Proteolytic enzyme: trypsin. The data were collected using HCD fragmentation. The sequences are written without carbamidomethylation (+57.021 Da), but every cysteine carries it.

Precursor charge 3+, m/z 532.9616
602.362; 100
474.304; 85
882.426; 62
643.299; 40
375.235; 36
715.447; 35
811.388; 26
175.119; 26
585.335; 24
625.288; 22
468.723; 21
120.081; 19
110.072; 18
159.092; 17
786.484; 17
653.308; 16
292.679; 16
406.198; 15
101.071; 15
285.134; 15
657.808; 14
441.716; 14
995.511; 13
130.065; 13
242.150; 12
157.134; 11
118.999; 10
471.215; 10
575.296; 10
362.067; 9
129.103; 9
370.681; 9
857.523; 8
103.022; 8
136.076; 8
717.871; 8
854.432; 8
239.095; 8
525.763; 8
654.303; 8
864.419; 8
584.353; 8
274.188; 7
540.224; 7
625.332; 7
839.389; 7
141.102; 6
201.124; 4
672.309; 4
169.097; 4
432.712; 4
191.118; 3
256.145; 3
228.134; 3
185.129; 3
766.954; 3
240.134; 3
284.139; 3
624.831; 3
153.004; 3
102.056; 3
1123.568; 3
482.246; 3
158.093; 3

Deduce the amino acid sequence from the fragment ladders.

Precursor (3+) at m/z 532.9616: neutral mass 1595.863 Da.

Beginning at water plus a proton (19.018), read the y ions from the C-terminus:
y1 175.119: +156.101 = R
y2 274.188: +99.069 = V
y3 375.235: +101.047 = T
y4 474.304: +99.069 = V
y5 602.362: +128.058 = Q
y6 715.447: +113.085 = L/I
y7 786.484: +71.037 = A
y8 857.523: +71.039 = A
Last y -> MH+ (whole peptide): 739.35 = a gap (residues unknown)

b ions: N-terminus first, starting mass one proton (1.007):
b2 285.134: +284.127 = a gap that could be F + H
b3 471.215: +186.081 = W
b5 643.299: +172.084 = a gap that could be A + T
b7 811.388: +168.089 = a gap that could be A + P
b8 882.426: +71.038 = A
b9 995.511: +113.085 = L/I
b10 1123.568: +128.057 = Q

b 643.299 plus y 857.523 differs from the neutral mass plus two protons by 97.06 = P

Sequence with mass gaps: (284.127 Da)W(172.084 Da)PAALQVTVR. I and L are not distinguished.

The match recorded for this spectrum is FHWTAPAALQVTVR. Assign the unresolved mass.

284.127: FH, 284.127 by calculation
172.084: TA, 172.085 by calculation
Total: 1595.857 Da calculated, 1595.863 Da from the precursor.

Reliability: confident
Marked peaks: 101.07: immonium Q; 110.07: immonium H; 120.08: immonium F; 141.10: internal-AP-CO; 157.13: internal-AL-CO; 158.09: y1-NH3; 159.09: immonium W; 169.10: internal-AP; 175.12: y1; 185.13: internal-AL; 201.12: internal-VT; 228.13: internal-QV; 240.13: internal-APA; 242.15: internal-LQ; 274.19: y2; 285.13: b2; 292.68: y5-H2O^2; 370.68: b6^2; 375.24: y3; 406.20: b7^2; 432.71: b8-H2O^2; 441.72: b8^2; 471.22: b3; 474.30: y4; 584.35: y5-H2O; 585.34: y5-NH3; 602.36: y5; 625.29: b5-H2O; 643.30: b5; 715.45: y6; 786.48: y7; 811.39: b7; 854.43: a8; 857.52: y8; 864.42: b8-H2O; 882.43: b8; 995.51: b9; 1123.57: b10